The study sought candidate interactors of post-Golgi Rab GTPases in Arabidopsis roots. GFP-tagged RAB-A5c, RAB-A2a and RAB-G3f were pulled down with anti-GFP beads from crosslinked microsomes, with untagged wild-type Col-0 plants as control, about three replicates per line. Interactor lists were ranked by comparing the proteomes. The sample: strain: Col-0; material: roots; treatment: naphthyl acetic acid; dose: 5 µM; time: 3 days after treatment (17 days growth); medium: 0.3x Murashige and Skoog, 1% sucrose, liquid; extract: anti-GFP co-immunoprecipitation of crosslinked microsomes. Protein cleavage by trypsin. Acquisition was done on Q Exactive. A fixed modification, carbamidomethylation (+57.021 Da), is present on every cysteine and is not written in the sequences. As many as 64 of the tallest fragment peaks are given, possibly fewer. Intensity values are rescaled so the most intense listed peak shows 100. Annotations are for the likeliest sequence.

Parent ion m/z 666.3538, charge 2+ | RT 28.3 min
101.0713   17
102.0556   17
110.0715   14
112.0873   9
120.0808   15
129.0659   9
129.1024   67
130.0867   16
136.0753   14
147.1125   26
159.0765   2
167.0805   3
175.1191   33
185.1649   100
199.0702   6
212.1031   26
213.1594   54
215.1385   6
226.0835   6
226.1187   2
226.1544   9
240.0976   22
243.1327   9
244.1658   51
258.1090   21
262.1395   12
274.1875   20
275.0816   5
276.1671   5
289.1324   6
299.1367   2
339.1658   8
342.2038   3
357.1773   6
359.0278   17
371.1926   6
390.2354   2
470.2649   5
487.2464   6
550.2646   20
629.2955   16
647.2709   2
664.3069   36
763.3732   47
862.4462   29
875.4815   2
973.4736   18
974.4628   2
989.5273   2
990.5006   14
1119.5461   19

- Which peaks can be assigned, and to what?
  147.1125 -> y1 +K; 262.1395 -> y2 +D; 390.2354 -> y3 +K; 550.2646 -> y4 +C; 664.3069 -> y5 +N; 763.3732 -> y6 +V; 862.4462 -> y7 +V; 990.5006 -> y8 +Q; 1119.5461 -> y9 +E; 213.1594 -> b2 +VL; 342.2038 -> b3 +E; 470.2649 -> b4 +Q; 129.1024 -> y1-H2O; 130.0867 -> y1-NH3; 973.4736 -> y8-NH3; 487.2464 -> y8-NH3++; 185.1649 -> a2; 215.1385 -> int(LE-CO); 240.0976 -> int(EQ-H2O); 243.1327 -> int(LE); 258.1090 -> int(EQ); 275.0816 -> int(NC); 289.1324 -> int(CK); 339.1658 -> int(EQV-H2O); 357.1773 -> int(EQV); 371.1926 -> int(LEQ); 101.0713 -> Imm-Q; 102.0556 -> Imm-E

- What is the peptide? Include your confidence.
  #1 VLEQVVNCKDK, probability 99%

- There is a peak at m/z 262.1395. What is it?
  For m/z 262.1395, the assignment is y2: the last 2 residues (DK), charge 1+.

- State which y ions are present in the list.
  y1, y2, y3, y4, y5, y6, y7, y8 and y9.

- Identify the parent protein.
  Vacuolar protein sorting-associated protein 35B (VPS35B, F4I0P8), residues 243 to 253; the same sequence is also encoded elsewhere (other genes: 3).

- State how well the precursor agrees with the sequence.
  +1.2 ppm, based on a calculated m/z of 666.3530.